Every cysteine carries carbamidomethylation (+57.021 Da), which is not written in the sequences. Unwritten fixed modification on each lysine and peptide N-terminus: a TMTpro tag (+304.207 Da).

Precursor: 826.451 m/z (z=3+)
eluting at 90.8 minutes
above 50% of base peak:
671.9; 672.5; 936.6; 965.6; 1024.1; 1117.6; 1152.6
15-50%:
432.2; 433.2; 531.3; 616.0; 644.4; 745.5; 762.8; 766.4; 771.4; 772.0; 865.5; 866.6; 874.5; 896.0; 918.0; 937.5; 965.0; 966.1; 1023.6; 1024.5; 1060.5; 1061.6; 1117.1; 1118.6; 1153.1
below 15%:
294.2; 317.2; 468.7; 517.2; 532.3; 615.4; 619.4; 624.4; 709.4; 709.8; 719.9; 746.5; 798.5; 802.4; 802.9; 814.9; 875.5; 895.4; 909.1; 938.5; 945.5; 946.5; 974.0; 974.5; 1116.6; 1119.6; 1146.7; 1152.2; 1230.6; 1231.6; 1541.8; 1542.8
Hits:
  STTTAVAPLTIGDAETLVDAAR: 0.99
Chemical formula: C100[13C]7H182N26[15N]2O38
Theoretical neutral mass: 2476.3345 Da
Intensity explained: 58%
Protein's organism: Streptomyces formicae
Neutral mass: 2476.331 Da
Order not fixed by the main ion series: S1-A5, P8-L9
Marked peaks: 317.2 (y3) | 432.2 (y4) | 531.3 (y5) | 644.4 (y6) | 745.5 (y7) | 874.5 (y8) | 945.5 (y9) | 1060.5 (y10) | 1117.6 (y11) | 1230.6 (y12) | 616.0 (y12²⁺) | 1541.8 (y15) | 771.4 (y15²⁺) | 766.4 (b5) | 865.5 (b6) | 936.6 (b7) | 1146.7 (b9) | 624.4 (b10²⁺) | 709.8 (b12²⁺) | 802.9 (b14²⁺) | 974.5 (b17²⁺) | 1024.1 (b18²⁺) | 1117.1 (b20²⁺) | 1152.2 (b21²⁺) | 671.9 (b11-H2O²⁺) | 965.0 (b17-H2O²⁺) | 532.3 (y5 13C) | 746.5 (y7 13C) | 866.6 (b6 13C) | 875.5 (y8 13C) | 937.5 (b7 13C) | 1118.6 (y11 13C) | 1231.6 (y12 13C)

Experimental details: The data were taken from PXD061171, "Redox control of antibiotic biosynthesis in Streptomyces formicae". Sample: Streptomyces formicae. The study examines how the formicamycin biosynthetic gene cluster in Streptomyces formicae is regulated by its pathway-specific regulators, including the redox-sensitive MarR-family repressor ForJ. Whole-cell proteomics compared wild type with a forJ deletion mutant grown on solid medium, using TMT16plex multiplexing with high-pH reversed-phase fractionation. Conditions of this sample: material: whole-cell biomass; medium: SFM agar; time: 5 days growth. Cleavage enzyme: trypsin. Acquisition details: instrument Orbitrap Eclipse, fragmentation CID. Fragment masses are of low resolution, good to about 0.5 m/z.